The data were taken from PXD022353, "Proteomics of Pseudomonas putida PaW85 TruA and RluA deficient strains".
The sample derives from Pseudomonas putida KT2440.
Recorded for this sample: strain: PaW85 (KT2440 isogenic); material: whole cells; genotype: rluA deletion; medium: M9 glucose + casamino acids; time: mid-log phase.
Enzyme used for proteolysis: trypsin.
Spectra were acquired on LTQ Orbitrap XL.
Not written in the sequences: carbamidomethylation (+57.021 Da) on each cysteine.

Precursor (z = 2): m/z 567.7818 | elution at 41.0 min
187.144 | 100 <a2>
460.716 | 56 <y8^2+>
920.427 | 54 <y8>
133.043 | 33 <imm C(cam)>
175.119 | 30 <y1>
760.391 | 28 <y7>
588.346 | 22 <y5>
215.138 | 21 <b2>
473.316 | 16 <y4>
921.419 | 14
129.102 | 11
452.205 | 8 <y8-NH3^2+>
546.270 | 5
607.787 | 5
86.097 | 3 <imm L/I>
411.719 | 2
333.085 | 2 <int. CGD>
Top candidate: TLCGDN[Deamidated]GKLR (very high, 99%)
PTMs: deamidation on N6 | Molecular formula: C45H79N15O17S | Calculated monoisotopic mass: 1133.5499 Da | Matched intensity: 91% | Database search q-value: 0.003 | Protein match: Oxidoreductase Rmd (rmd, Q88LX7) | Protein's organism: Pseudomonas putida